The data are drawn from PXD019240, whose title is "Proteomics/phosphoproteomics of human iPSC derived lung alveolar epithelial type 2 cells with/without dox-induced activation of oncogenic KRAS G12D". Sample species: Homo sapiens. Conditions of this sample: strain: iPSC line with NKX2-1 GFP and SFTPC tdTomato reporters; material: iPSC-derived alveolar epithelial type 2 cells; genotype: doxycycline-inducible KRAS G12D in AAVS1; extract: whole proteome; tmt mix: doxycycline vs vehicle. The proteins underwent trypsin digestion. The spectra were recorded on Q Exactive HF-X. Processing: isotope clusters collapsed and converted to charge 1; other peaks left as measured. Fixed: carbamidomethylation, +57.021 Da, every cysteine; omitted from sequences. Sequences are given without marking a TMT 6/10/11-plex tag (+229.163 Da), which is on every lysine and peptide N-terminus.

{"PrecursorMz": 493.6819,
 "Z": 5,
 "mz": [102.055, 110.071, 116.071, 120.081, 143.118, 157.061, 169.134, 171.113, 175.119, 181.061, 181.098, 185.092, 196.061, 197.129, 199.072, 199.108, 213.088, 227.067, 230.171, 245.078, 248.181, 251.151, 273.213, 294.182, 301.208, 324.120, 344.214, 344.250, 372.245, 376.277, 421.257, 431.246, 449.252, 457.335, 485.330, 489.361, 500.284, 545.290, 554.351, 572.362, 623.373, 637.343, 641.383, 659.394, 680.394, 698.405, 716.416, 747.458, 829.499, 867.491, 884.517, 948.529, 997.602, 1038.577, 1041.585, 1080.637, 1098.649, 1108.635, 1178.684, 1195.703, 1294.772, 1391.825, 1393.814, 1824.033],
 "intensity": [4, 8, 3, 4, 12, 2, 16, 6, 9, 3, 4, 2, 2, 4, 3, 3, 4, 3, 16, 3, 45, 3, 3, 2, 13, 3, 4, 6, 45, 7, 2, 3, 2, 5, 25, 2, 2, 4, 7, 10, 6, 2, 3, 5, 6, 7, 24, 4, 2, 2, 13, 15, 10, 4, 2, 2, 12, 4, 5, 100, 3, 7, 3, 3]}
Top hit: TLASVCALLVWHPAGPGEK
Estimated probability: 60%
Not ruled out: none found
Peak identities: {"716.42": "y5", "230.17": "intact tag", "884.52": "y7", "110.07": "imm. H", "698.41": "y5-H2O", "376.28": "y1", "659.39": "y4", "102.06": "imm. E", "641.38": "y4-H2O", "867.49": "y7-NH3"}